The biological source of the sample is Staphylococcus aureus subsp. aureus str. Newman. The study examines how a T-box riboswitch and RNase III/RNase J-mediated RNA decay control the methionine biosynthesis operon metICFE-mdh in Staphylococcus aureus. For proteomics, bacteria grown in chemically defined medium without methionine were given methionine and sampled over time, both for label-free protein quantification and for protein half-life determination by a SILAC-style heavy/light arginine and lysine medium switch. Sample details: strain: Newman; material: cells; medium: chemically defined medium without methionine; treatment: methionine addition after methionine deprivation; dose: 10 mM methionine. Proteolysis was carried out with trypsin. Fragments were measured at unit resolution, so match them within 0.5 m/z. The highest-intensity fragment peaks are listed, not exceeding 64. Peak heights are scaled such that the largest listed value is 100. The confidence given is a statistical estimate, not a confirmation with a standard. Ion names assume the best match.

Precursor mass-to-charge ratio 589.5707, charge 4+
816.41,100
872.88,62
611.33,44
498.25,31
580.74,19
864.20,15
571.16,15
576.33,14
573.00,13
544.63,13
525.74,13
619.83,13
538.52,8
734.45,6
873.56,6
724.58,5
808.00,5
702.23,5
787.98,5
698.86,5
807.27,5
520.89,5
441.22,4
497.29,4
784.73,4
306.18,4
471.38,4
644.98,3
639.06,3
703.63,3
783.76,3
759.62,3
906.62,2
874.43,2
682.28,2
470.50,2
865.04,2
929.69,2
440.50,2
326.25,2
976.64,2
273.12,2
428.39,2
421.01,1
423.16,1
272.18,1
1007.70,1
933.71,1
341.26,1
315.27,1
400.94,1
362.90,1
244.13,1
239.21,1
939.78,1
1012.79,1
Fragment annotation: 441.22 [y4]; 498.25 [y5]; 611.33 [y6]; 306.18 [y6++]; 724.58 [y7]; 471.38 [b8++]; 520.89 [b9++]; 571.16 [b10++]; 644.98 [b11++]; 759.62 [b13++]; 787.98 [b14++]; 816.41 [b15++]; 544.63 [b15+++]; 698.86 [y14-H2O++]; 864.20 [b16-H2O++ or y17-NH3++]; 872.88 [y17++ or b16++]
Suggested sequence: K[Label:13C(6)15N(2)]LK[Label:13C(6)15N(2)]PEDTIVTFDNGGIIGDGNK[Label:13C(6)15N(2)]
Match confidence: confident, 99%
Could also be: none close
Elemental formula: C84[13C]18H167N21[15N]6O35
Error: -0.3 ppm
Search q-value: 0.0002
Taxon: Staphylococcus aureus
Precursor neutral mass: 2354.254 Da